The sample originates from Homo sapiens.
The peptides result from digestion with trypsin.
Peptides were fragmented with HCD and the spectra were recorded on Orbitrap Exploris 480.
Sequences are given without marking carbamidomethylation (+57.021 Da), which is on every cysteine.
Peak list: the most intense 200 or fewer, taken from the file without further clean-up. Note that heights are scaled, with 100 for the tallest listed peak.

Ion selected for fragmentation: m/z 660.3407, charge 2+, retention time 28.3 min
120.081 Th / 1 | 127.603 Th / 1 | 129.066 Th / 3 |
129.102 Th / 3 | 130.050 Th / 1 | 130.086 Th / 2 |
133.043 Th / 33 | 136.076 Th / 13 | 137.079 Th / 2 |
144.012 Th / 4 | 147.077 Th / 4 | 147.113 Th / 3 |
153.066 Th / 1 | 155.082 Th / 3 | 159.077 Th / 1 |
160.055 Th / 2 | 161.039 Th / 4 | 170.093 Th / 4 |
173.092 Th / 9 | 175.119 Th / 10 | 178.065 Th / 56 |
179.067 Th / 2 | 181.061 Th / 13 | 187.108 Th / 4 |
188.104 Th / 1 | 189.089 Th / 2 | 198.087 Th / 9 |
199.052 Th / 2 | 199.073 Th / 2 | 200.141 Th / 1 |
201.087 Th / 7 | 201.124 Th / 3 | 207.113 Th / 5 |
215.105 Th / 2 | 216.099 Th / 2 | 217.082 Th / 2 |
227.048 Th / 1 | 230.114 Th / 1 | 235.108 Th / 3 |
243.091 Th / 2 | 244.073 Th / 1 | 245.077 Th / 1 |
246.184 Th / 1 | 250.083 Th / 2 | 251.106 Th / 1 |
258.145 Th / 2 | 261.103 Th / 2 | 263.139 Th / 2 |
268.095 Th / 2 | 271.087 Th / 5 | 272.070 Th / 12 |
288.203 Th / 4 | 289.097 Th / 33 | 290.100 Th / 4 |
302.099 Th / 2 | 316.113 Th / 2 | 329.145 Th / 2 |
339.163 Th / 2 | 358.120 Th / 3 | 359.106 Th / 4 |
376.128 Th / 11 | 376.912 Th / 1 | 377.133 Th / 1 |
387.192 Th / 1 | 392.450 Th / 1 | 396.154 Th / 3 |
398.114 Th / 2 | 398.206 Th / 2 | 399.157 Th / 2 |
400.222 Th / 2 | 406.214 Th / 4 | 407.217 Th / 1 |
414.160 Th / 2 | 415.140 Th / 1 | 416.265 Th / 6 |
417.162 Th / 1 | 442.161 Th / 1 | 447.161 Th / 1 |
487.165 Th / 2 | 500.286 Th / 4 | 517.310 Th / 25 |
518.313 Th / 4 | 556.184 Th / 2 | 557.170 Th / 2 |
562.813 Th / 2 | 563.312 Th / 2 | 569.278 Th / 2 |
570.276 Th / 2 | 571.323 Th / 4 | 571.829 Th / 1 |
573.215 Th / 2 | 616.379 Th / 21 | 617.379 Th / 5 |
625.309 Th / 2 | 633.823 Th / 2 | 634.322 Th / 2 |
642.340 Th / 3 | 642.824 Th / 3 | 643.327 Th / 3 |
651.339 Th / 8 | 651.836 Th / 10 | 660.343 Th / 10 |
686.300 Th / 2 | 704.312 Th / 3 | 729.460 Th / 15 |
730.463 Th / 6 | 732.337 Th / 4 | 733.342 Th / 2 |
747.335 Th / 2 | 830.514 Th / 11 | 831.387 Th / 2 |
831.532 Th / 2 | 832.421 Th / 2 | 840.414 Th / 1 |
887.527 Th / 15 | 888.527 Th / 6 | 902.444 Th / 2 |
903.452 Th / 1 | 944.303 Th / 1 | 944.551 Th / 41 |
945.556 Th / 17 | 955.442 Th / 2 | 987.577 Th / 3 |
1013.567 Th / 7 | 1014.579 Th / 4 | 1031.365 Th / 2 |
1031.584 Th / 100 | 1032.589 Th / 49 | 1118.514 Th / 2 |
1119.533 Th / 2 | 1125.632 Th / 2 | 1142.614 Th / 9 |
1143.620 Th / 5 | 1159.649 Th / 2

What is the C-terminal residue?
R, that is, arginine.

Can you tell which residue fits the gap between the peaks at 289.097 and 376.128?
Gap: 87.031 | Match: serine (S) | Residue mass: 87.032

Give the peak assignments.
a1 133.043, internal-GT 159.077, y1 175.119, internal-QS-CO 188.104, internal-QS-H2O 198.087, internal-VT 201.124, internal-QS 216.099, internal-TQ 230.114, a2 261.103, b2-H2O 271.087, b2-NH3 272.070, y2 288.203, b2 289.097, b2 M+1 290.100, b3-H2O 358.120, b3-NH3 359.106, b3 376.128, b3 M+1 377.133, b4-H2O 415.140, y3 416.265, y4-NH3 500.286, y4 517.310, y4 M+1 518.313, y11-H2O++ 571.323, y11-H2O++ M+1 571.829, b6-H2O 573.215, y5 616.379, y5 M+1 617.379, prec-H2O++ 651.339, prec-NH3++ 651.836, prec++ 660.343, b7-H2O 686.300, b7 704.312, y6 729.460, y6 M+1 730.463, y7 830.514, y8 887.527, y8 M+1 888.527, y9 944.551, y9 M+1 945.556, y10-H2O 1013.567, y10-H2O M+1 1014.579, y10 1031.584, y10 M+1 1032.589, y11-NH3 1142.614, y11-NH3 M+1 1143.620, y11 1159.649

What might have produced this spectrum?
CQSGGTLVTQLR
Conf.: 99%

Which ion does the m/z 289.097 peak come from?
It is b2 at m/z 289.097: the first 2 residues (CQ), charge 1+.

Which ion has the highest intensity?
The peak at m/z 1031.584 comes from y10, that is, the last 10 residues (SGGTLVTQLR), charge 1+.

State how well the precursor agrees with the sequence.
The error is +0.4 ppm, given a calculated m/z of 660.3404.

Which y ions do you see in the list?
y1, y2, y3, y4, y5, y6, y7, y8, y9, y10 and y11.